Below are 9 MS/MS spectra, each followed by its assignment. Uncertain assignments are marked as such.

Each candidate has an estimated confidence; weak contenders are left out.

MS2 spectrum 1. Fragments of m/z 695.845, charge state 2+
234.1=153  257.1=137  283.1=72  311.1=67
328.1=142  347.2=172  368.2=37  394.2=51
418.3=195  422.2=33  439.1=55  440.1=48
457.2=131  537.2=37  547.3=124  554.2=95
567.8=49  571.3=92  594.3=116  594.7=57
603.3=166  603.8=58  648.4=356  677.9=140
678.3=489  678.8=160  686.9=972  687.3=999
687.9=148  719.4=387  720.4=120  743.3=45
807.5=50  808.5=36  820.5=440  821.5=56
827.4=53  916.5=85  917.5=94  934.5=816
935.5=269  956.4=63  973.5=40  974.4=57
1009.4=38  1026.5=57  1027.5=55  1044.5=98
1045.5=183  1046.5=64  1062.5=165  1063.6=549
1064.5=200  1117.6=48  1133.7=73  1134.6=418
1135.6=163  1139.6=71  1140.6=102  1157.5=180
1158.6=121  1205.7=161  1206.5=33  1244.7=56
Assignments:
234.1: y2
347.2: y3
418.3: y4
547.3: y5
648.4: y6
719.4: y7
820.5: y8
934.5: y9
1063.6: y10
1134.6: y11
567.8: y11^2+
1205.7: y12
603.3: y12^2+
257.1: b3
328.1: b4
457.2: b5
571.3: b6
743.3: b8
973.5: b10
1044.5: b11
1157.5: b12
1244.7: b13
916.5: y9-H2O
917.5: y9-NH3
1045.5: y10-H2O
1117.6: y11-NH3
594.3: y12-H2O^2+
311.1: b4-NH3
439.1: b5-H2O
554.2: b6-NH3
827.4: b9-NH3
956.4: b10-NH3
1026.5: b11-H2O
1139.6: b12-H2O
1140.6: b12-NH3
687.3: precursor-H2O^2+
720.4: y7 iso1
821.5: y8 iso1
935.5: y9 iso1
1064.5: y10 iso1
1135.6: y11 iso1
1158.6: b12 iso1
1206.5: y12 iso1
Proposed peptides: {"ANAAQ[Deamidated]NTATEALSK": "99%"}
Calculated mass: 1389.6736 Da

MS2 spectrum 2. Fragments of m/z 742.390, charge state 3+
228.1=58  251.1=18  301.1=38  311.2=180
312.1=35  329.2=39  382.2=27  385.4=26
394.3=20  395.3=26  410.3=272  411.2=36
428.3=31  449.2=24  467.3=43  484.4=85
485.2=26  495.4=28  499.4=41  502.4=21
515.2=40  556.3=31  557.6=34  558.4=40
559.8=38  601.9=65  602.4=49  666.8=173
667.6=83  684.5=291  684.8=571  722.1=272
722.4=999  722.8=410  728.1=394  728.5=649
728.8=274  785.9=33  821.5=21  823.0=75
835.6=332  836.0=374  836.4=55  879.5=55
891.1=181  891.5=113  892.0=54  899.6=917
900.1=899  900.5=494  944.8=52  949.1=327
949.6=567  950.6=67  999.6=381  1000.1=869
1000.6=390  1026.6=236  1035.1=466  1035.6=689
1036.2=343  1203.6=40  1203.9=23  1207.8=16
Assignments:
558.4: y5
879.5: y8
835.6: y15^2+
899.6: y16^2+
949.1: y17^2+
999.6: y18^2+
666.8: y18^3+
1035.1: y19^2+
228.1: b2
329.2: b3
428.3: b4
556.3: b5
684.5: b6
311.2: b3-H2O
410.3: b4-H2O
301.1: a3
411.2: b4-H2O iso1
Proposed peptides: {"[Carbamyl]-IATVQQAIDYISAHLPKQDA": "40%"}

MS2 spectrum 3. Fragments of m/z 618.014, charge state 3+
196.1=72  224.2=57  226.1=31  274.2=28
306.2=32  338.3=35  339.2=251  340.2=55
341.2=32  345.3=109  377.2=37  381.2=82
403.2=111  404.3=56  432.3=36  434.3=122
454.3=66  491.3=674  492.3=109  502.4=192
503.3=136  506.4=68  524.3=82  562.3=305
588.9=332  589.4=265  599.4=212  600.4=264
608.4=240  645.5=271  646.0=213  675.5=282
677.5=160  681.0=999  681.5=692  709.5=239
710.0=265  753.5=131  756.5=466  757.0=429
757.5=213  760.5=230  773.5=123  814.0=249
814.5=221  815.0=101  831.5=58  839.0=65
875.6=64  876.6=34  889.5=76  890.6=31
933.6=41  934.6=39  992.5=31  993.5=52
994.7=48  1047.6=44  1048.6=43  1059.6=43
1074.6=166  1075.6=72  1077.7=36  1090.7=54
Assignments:
306.2: y2
377.2: y3
434.3: y4
491.3: y5
562.3: y6
675.5: y7
338.3: y7^2+
831.5: y9
933.6: b9
1077.7: b11
588.9: b12^2+
645.5: b13^2+
681.0: b14^2+
709.5: b15^2+
773.5: b17^2+
839.0: b18^2+
756.5: y8-H2O
814.5: y9-NH3
1059.6: b11-H2O
492.3: y5 iso1
Proposed peptides: {"VILRPAPEGSGVIAGGAMR picked at isotope +1": "99%"}
Calculated mass: 1850.0196 Da

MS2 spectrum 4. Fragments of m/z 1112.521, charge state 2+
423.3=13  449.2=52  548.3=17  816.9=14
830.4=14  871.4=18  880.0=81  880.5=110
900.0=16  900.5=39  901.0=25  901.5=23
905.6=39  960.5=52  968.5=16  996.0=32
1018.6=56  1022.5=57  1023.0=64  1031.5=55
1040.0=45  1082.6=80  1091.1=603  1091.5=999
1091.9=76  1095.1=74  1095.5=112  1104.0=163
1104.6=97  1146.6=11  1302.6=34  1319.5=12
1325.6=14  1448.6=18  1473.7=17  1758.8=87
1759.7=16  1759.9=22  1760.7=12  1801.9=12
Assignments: no ion series assigned
Proposed peptides: unassigned

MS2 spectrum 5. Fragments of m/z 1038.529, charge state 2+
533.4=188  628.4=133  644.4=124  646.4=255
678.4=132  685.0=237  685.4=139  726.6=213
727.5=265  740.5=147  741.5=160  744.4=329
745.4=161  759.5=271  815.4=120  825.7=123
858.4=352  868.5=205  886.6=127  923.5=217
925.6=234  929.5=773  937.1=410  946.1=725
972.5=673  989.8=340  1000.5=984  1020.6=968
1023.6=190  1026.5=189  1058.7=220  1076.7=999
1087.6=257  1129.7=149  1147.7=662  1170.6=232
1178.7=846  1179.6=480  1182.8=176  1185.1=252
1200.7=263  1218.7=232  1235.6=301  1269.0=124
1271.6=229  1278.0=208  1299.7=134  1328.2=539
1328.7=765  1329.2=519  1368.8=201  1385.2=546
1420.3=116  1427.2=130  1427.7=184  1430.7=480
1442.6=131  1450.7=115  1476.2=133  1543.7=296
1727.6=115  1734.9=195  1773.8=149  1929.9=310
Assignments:
533.4: y5
646.4: y6
759.5: y7
989.8: y9
1076.7: y10
1147.7: y11
1218.7: y12
946.1: y18^2+
745.4: b7
858.4: b8
929.5: b9
1000.5: b10
1087.6: b11
1430.7: b14
1543.7: b15
1773.8: b17
1929.9: b19
628.4: y6-H2O
741.5: y7-H2O
1058.7: y10-H2O
1129.7: y11-H2O
1200.7: y12-H2O
727.5: b7-H2O
1170.6: b12-H2O
1299.7: b13-H2O
Proposed peptides: {"[Carbamyl]-AAPAFDELAASTEILETGVK": "90%"}
Calculated mass: 2075.0423 Da

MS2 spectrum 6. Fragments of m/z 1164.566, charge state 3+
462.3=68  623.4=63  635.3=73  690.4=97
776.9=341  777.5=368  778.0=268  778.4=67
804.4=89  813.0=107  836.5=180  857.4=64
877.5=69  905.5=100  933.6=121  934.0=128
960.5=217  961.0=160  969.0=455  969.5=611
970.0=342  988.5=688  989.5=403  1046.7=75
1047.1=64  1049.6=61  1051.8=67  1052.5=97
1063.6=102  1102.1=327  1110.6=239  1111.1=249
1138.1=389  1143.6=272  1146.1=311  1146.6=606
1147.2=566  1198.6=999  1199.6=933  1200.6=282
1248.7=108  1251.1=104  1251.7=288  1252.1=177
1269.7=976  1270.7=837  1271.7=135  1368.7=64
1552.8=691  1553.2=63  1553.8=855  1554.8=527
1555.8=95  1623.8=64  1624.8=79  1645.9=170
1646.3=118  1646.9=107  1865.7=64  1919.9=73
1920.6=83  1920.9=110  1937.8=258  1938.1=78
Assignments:
690.4: y6
804.4: y7
988.5: y9
1198.6: y11
1269.7: y12
635.3: y12^2+
1368.7: y13
1552.8: y15
776.9: y15^2+
1623.8: y16
1865.7: b18
933.6: b18^2+
969.0: b19^2+
1110.6: b22^2+
1146.1: b23^2+
1251.1: b25^2+
1919.9: b19-NH3
989.5: y9 iso1
1199.6: y11 iso1
1270.7: y12 iso1
1624.8: y16 iso1
Proposed peptides: {"QAPATSASDRVYSESSDLAPSVAPLPSNAEDLDK picked at isotope +3": "85%"}
Calculated mass: 3487.6591 Da

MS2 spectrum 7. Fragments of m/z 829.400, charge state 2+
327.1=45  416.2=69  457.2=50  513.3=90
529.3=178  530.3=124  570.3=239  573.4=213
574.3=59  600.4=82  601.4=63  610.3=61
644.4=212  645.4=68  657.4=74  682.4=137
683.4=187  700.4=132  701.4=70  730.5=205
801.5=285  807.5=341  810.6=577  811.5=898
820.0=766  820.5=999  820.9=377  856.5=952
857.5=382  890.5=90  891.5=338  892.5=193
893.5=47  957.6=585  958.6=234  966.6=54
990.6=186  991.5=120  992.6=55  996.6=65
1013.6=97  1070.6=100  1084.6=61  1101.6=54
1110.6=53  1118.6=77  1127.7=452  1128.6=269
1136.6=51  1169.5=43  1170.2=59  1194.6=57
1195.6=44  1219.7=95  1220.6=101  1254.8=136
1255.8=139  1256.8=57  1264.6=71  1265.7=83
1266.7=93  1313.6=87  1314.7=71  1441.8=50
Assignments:
573.4: y5
644.4: y6
856.5: y8
957.6: y9
1070.6: y10
1127.7: y11
1313.6: y12
657.4: y12^2+
1441.8: y14
530.3: b5
700.4: b7
801.5: b8
1013.6: b10
1084.6: b11
1110.6: y11-NH3
327.1: b4-NH3
513.3: b5-NH3
570.3: b6-NH3
682.4: b7-H2O
683.4: b7-NH3
996.6: b10-NH3
820.0: precursor-H2O^2+
574.3: y5 iso1
645.4: y6 iso1
701.4: b7 iso1
857.5: y8 iso1
958.6: y9 iso1
1128.6: y11 iso1
1314.7: y12 iso1
Proposed peptides: {"QSGAWGLTPDAPEATR picked at isotope +1": "90%"}
Calculated mass: 1655.7903 Da

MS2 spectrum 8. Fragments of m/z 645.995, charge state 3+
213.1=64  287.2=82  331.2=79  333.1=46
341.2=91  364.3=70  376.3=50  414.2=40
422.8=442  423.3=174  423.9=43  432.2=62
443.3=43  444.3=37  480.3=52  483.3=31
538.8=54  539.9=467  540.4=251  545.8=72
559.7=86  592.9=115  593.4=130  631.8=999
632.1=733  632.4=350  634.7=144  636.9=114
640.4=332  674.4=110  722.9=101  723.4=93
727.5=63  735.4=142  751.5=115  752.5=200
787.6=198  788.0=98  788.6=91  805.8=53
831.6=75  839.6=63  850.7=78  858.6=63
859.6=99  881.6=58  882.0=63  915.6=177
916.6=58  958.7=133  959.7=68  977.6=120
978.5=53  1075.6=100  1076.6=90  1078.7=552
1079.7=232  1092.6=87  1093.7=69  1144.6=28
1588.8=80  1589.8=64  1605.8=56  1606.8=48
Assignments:
331.2: y2
287.2: y4^2+
422.8: y7^2+
592.9: y10^2+
722.9: y12^2+
787.6: y13^2+
752.5: b5
977.6: b7
1092.6: b8
1605.8: b13
881.6: b14^2+
443.3: y3-NH3
735.4: b5-NH3
831.6: b6-H2O
1588.8: b13-NH3
640.4: precursor-H2O^3+
978.5: b7 iso1
1093.7: b8 iso1
1589.8: b13-NH3 iso1
1606.8: b13 iso1
Proposed peptides: {"[Carbamyl]-YRELFPQDAAELERR": "80%"}

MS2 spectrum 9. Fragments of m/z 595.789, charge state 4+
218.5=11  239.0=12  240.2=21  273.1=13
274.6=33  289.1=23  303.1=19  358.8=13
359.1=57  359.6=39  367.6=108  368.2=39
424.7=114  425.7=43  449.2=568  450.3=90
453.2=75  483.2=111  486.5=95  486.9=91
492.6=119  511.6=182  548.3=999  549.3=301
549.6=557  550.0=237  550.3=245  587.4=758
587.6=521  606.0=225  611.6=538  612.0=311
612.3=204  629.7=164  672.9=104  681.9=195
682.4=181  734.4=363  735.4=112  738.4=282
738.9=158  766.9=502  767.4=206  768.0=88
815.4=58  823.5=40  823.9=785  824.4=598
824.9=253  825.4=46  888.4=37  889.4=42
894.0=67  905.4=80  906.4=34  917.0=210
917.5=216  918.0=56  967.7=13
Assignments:
289.1: y3
449.2: y4
548.3: y5
274.6: y5^2+
734.4: y6
367.6: y6^2+
424.7: y7^2+
905.4: y8
453.2: y8^2+
587.4: y15^3+
681.9: b11^2+
738.4: b12^2+
766.9: b13^2+
823.9: b14^2+
550.0: b14^3+
917.0: b15^2+
611.6: b15^3+
888.4: y8-NH3
672.9: b11-H2O^2+
549.3: y5 iso1
735.4: y6 iso1
906.4: y8 iso1
Proposed peptides: {"[Carbamyl]-RHGLDNYRGYSLGNWVC[Carbamidomethyl]AAK": "65%"}

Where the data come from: The sample derives from Acidithiobacillus caldus. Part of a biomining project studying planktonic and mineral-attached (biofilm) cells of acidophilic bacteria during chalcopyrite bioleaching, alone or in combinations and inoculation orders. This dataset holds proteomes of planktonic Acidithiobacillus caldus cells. Digestion was done with trypsin. Note that the instrument was LTQ Orbitrap Elite. Fragment tolerance: 0.5 m/z.